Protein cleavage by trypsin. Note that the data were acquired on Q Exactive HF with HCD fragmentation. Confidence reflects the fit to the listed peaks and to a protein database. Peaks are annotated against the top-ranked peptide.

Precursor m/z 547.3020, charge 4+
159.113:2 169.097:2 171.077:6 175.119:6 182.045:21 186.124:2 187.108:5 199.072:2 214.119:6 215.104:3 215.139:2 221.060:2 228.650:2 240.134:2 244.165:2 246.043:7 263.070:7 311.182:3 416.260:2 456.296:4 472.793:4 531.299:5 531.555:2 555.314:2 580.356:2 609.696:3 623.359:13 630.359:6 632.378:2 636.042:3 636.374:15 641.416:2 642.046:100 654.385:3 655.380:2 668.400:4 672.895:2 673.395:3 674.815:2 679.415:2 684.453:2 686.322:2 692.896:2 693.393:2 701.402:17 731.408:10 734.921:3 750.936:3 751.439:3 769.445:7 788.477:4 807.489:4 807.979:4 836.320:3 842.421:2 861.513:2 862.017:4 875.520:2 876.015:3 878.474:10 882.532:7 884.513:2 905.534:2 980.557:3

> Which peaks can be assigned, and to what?
175.12	y1
456.30	y4
228.65	y4^2
641.42	y6
788.48	y7
472.79	y8^2
623.36	y11^2
672.90	y12^2
701.40	y13^2
750.94	y14^2
609.70	y17^3
642.05	y18^3
263.07	b2
686.32	b6
842.42	b8
692.90	y13-NH3^2
905.53	y17-NH3^2
199.07	b2-CH4SO
531.30	precursor-CH4SO^4
159.11	int. VS-CO
169.10	int. PA
186.12	int. GK
187.11	int. VS
215.10	int. VD
311.18	int. PGR
580.36	int. PGRLVG
531.56	precursor-CH4SO^4 13C
673.40	y12^2 13C
693.39	y13-NH3^2 13C
751.44	y14^2 13C

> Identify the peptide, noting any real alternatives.
1) DM(ox)PGRLVGVSVDRFGKPALR [0.99]

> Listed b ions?
b2, b6 and b8.

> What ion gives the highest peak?
It is y18^3 at m/z 642.046: the last 18 residues (PGRLVGVSVDRFGKPALR), charge 3+.

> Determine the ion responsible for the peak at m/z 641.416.
Peak m/z 641.416 -> y6: the last 6 residues (GKPALR), charge 1+.

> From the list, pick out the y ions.
y1, y4, y6, y7, y8, y11, y12, y13, y14, y17 and y18.